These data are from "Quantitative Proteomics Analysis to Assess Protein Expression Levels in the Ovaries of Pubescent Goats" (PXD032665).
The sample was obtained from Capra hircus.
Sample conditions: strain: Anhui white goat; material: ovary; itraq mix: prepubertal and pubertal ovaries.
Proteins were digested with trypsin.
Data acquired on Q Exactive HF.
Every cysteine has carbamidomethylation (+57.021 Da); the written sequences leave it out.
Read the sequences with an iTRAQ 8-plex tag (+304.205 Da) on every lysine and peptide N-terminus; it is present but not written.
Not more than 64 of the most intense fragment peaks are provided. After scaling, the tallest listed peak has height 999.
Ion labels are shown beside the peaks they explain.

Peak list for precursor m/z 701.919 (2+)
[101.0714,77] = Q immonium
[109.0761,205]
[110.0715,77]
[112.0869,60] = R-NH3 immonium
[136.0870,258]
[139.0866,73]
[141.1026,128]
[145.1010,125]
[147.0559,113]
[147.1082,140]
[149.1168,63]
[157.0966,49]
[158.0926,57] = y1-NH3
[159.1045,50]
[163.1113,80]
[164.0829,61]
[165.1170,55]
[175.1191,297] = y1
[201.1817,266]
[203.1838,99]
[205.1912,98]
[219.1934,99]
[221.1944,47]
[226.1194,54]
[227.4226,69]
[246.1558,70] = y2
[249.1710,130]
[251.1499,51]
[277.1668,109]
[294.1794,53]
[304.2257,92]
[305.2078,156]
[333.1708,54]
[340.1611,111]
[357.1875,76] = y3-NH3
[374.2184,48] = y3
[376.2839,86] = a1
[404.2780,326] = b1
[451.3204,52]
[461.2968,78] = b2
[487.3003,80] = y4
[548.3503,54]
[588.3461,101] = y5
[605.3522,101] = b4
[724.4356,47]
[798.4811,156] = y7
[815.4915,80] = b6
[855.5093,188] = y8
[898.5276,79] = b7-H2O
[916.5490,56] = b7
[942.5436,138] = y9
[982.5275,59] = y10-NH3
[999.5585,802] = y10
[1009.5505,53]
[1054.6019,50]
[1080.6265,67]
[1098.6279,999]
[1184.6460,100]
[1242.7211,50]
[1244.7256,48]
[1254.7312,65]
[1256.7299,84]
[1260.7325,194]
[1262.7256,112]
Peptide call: VGSGPLTLQAR
ID confidence: confident, 99%
Alternative assignments: none
PTMs: only the fixed ones | Molecular formula: C54[13C]7H107N18[15N]O18 | Theoretical neutral mass: 1401.8247 Da | Matched intensity: 38% | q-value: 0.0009 | Residues whose order the peaks leave open: P5-L6